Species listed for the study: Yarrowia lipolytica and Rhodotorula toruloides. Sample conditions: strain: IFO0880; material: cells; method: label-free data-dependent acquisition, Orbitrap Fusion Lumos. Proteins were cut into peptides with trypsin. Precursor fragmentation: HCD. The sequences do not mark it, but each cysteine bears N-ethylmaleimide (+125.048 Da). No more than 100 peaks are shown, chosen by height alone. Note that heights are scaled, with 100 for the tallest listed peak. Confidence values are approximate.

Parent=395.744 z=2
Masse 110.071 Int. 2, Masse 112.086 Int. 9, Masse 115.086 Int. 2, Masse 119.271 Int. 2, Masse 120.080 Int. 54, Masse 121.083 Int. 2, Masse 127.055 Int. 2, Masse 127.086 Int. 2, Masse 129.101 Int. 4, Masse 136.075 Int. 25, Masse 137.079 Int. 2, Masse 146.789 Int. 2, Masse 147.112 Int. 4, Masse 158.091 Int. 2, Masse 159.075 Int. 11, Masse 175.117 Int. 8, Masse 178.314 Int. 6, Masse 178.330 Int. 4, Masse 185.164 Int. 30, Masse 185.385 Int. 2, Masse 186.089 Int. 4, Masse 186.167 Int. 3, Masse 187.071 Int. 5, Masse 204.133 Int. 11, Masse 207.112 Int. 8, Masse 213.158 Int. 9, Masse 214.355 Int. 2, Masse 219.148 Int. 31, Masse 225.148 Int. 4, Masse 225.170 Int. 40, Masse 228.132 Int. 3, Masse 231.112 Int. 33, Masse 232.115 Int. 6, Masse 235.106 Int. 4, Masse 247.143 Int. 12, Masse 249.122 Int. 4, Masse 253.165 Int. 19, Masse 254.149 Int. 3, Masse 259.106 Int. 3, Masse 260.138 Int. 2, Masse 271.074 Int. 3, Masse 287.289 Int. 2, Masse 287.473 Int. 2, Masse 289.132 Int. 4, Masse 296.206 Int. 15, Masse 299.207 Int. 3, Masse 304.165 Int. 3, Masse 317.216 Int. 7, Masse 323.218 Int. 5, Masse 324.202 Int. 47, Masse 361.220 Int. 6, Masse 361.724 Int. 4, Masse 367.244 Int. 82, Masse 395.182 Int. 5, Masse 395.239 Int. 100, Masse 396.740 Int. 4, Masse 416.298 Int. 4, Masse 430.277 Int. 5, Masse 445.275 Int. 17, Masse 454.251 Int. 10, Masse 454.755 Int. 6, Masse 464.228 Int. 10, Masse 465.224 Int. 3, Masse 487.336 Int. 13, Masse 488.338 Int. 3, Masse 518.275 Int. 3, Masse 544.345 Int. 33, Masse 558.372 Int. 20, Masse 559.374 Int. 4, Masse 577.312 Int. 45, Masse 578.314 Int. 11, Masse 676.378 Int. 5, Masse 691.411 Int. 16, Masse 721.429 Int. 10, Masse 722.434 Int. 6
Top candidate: VFVGALGK 98%
Mods: none
Matched intensity: 22%
Backbone bonds with an ion: 6 of 7
Explained peaks: y1 at 147.112, y2 at 204.133, y3 at 317.216, y5 at 445.275, y6 at 544.345, y7 at 691.411, b2 at 247.143, y1-H2O at 129.101, y3-H2O at 299.207, a2 at 219.148, internal VGA at 228.132, internal FVG at 304.165, imm F at 120.080, imm F 13C at 121.083